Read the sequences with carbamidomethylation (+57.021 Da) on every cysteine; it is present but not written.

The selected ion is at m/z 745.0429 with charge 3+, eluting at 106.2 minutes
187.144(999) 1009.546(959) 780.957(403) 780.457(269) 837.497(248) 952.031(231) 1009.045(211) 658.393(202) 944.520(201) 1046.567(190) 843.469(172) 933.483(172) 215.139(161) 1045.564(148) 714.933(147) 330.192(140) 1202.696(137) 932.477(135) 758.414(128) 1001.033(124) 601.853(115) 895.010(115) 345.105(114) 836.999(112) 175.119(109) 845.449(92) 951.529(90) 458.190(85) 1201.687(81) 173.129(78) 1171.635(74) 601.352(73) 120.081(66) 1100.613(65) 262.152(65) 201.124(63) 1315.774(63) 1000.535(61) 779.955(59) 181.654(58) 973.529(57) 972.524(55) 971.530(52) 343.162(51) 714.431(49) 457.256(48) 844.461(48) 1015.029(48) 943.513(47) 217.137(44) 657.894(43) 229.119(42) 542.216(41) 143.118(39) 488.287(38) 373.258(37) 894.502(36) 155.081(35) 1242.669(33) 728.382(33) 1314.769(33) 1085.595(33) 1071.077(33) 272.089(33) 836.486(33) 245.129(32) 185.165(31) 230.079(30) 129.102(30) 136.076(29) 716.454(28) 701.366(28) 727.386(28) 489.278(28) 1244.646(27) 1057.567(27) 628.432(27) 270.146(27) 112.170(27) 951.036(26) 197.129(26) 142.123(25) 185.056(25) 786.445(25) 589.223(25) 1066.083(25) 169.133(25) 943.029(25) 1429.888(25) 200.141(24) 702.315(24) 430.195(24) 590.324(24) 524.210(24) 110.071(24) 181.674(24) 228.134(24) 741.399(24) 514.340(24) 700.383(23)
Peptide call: DSSPSLADAFAAGVTGQGLDVVR, probable, 90%
Molecular formula: C95H153N27O35
Mass error: +2.1 ppm
Share of listed intensity explained: 13%
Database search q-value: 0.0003
Measured neutral mass: 2232.107 Da
Residues the ladder does not order: D1-S3, P4-F10, G13-V14, G18-L19
Annotation:
mz,ion
658.393,y6
944.520,y9
843.469,y8
175.119,y1
1171.635,y12
120.081,imm. F
1100.613,y11
972.524,y20++
488.287,y4
373.258,y3
1242.669,y13
272.089,b3-H2O
185.056,b2-H2O
786.445,y7

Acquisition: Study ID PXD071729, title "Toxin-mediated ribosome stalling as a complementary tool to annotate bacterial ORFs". Organism: Mycobacterium tuberculosis H37Rv. Proteins were cut into peptides with trypsin. The instrument in this experiment was Orbitrap Eclipse.